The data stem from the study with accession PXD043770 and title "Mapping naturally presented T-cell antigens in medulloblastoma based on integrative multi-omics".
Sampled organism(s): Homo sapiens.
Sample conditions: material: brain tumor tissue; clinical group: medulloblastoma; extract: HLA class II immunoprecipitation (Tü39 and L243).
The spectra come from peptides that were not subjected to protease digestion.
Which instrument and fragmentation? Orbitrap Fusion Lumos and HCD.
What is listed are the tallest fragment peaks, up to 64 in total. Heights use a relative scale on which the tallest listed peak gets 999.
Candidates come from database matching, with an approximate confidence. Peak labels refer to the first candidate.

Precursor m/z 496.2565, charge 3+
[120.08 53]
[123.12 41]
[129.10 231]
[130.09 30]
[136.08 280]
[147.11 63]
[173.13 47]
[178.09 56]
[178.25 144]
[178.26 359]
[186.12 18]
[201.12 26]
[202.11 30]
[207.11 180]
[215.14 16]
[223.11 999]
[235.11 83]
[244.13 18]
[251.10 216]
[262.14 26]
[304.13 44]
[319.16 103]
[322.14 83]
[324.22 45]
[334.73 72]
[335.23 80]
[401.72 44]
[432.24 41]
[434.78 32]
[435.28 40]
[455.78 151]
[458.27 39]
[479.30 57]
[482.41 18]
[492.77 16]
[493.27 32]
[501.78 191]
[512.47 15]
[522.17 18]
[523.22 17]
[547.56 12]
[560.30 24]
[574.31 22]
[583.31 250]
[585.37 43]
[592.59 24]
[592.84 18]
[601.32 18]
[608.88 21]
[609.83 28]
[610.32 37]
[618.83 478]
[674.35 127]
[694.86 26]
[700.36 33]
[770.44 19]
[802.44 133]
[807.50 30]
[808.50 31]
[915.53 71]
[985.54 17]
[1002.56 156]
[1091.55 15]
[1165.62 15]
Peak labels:
| m/z | ion |
|---|---|
| 147.11 | y1 |
| 262.14 | y2 |
| 319.16 | y3 |
| 432.24 | y4 |
| 560.30 | y5 |
| 674.35 | y6 |
| 802.44 | y7 |
| 401.72 | y7++ |
| 915.53 | y8 |
| 458.27 | y8++ |
| 1002.56 | y9 |
| 501.78 | y9++ |
| 1165.62 | y10 |
| 583.31 | y10++ |
| 618.83 | y11++ |
| 700.36 | y12++ |
| 251.10 | b2 |
| 322.14 | b3 |
| 129.10 | y1-H2O |
| 130.09 | y1-NH3 |
| 244.13 | y2-H2O |
| 985.54 | y9-NH3 |
| 492.77 | y9-H2O++ |
| 493.27 | y9-NH3++ |
| 574.31 | y10-H2O++ |
| 609.83 | y11-H2O++ |
| 610.32 | y11-NH3++ |
| 304.13 | b3-H2O |
| 223.11 | a2 |
| 173.13 | int(SL-CO) |
| 201.12 | int(SL) |
| 207.11 | int(YA-CO) |
| 235.11 | int(YA) |
| 136.08 | imm Y |
Candidates, best first: {"SYAYSLKNQIGDK": "almost certain"}
Elemental formula: C66H103N17O22; Theoretical neutral mass: 1485.7464 Da; Error: +0.9 ppm; Share of listed intensity explained: 73%; Cleavages seen: 12 of 12; Measured neutral mass: 1485.748 Da